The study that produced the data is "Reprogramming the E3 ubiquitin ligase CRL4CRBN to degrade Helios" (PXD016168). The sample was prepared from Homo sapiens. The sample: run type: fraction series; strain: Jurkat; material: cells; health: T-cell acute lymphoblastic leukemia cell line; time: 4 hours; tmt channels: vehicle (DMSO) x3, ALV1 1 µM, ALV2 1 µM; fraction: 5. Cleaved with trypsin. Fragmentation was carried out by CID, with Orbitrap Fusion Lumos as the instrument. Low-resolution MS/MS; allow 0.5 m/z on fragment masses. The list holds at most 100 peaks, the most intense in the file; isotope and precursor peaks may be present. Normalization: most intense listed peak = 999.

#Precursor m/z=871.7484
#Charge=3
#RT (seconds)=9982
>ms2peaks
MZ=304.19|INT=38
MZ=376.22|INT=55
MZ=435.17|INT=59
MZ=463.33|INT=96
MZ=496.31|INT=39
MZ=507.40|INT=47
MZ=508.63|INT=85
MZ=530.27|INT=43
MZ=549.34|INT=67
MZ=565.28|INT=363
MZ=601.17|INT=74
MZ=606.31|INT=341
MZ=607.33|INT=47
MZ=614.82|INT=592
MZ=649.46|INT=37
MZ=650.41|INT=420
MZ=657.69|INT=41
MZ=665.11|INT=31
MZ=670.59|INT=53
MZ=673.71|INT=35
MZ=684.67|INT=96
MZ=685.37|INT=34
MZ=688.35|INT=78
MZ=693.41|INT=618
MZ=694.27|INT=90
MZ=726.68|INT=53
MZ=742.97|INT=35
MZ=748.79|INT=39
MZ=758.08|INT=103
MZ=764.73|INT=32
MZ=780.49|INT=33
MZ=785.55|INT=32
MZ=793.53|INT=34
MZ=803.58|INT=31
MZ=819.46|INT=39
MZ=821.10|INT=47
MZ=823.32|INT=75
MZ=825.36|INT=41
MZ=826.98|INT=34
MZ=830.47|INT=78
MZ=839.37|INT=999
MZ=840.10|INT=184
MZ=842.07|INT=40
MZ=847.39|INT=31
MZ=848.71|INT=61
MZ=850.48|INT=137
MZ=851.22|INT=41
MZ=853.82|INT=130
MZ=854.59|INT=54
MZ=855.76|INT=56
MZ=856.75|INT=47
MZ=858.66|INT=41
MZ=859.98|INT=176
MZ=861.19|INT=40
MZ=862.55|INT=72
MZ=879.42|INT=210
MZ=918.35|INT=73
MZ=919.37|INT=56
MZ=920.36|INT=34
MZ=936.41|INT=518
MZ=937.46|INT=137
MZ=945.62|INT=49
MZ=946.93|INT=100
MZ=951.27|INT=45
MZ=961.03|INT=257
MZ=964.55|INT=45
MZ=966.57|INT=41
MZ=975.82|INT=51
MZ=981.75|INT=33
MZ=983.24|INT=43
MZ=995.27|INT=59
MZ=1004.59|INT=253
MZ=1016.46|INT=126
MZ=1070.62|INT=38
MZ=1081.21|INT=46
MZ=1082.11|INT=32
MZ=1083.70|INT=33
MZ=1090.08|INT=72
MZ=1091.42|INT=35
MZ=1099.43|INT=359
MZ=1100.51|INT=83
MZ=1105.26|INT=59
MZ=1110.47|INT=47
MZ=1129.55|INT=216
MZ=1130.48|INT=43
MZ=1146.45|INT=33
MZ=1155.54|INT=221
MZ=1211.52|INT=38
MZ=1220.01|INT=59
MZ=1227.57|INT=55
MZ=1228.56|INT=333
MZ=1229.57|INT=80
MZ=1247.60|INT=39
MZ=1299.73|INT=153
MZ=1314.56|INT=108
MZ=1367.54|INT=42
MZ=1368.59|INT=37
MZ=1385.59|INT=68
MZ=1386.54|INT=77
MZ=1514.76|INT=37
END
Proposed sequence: (tmt)-LT(fo)ESPC(cam)ALVASQYGWSGNMER
How sure: toss-up, 55%
Alternative assignments: (tmt)-LTES(fo)PC(cam)ALVASQYGWSGNMER (long shot, 30%)
Species: Homo sapiens; Measured neutral mass: 2612.223 Da
Fragment assignments (first sequence): 304.19 = y2+ | 435.17 = y3+ | 549.34 = y4+ | 606.31 = y5+ | 879.42 = y7+ | 936.41 = y8+ | 1099.43 = y9+ | 1227.57 = y10+ | 1314.56 = y11+ | 1385.59 = y12+ | 742.97 = y13++ | 688.35 = b4+ | 785.55 = b5+ | 1016.46 = b7+ | 1129.55 = b8+ | 565.28 = b8++ | 1228.56 = b9+ | 1299.73 = b10+ | 650.41 = b10++ | 1514.76 = b12+ | 758.08 = b12++ | 839.37 = b13++ | 961.03 = b15++ | 1004.59 = b16++ | 1090.08 = b18++ | 1155.54 = b19++ | 918.35 = y8-H2O+ | 693.41 = y12++ or y6+ | 607.33 = y5+ isotope | 937.46 = y8+ isotope | 1100.51 = y9+ isotope | 1130.48 = b8+ isotope | 1229.57 = b9+ isotope